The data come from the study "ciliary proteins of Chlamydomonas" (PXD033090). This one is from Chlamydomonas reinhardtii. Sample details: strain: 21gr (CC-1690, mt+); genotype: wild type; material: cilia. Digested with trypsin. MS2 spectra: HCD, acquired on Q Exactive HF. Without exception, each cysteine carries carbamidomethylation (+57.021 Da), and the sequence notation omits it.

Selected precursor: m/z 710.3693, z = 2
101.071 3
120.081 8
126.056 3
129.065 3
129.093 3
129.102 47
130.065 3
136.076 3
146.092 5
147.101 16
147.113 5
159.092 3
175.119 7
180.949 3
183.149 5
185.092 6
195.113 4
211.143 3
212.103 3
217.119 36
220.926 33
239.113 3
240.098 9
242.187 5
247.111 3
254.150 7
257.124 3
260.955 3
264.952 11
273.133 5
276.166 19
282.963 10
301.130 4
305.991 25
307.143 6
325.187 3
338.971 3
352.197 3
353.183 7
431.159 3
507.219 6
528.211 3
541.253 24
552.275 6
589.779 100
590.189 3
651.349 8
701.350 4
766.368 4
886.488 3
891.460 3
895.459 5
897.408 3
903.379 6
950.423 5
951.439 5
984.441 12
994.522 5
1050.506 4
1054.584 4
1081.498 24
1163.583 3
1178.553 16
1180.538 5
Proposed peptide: LKPPSMDVFETR
Match confidence: 99%
PTMs: none | Theoretical neutral mass: 1418.7228 Da | Share of listed intensity explained: 42% | Cleavages seen: 9 of 11 | Protein: adenylate kinase (CHLRE_12g519950v5, A0A2K3D425) | Organism: Chlamydomonas reinhardtii
Fragment ions:
101.071 3 none
120.081 8 imm F
126.056 3 none
129.065 3 none
129.093 3 none
129.102 47 none
130.065 3 none
136.076 3 none
146.092 5 none
147.101 16 none
147.113 5 none
159.092 3 none
175.119 7 y1
180.949 3 none
183.149 5 none
185.092 6 int. PS
195.113 4 int. PP
211.143 3 none
212.103 3 none
217.119 36 none
220.926 33 none
239.113 3 none
240.098 9 none
242.187 5 b2
247.111 3 none
254.150 7 none
257.124 3 none
260.955 3 none
264.952 11 none
273.133 5 none
276.166 19 y2
282.963 10 none
301.130 4 none
305.991 25 none
307.143 6 none
325.187 3 none
338.971 3 none
352.197 3 none
353.183 7 none
431.159 3 int. PSMD
507.219 6 none
528.211 3 int. PPSMD
541.253 24 y9++
552.275 6 y4
589.779 100 y10++
590.189 3 none
651.349 8 y5
701.350 4 none
766.368 4 y6
886.488 3 none
891.460 3 none
895.459 5 none
897.408 3 y7
903.379 6 none
950.423 5 none
951.439 5 none
984.441 12 y8
994.522 5 none
1050.506 4 none
1054.584 4 none
1081.498 24 y9
1163.583 3 none
1178.553 16 y10
1180.538 5 none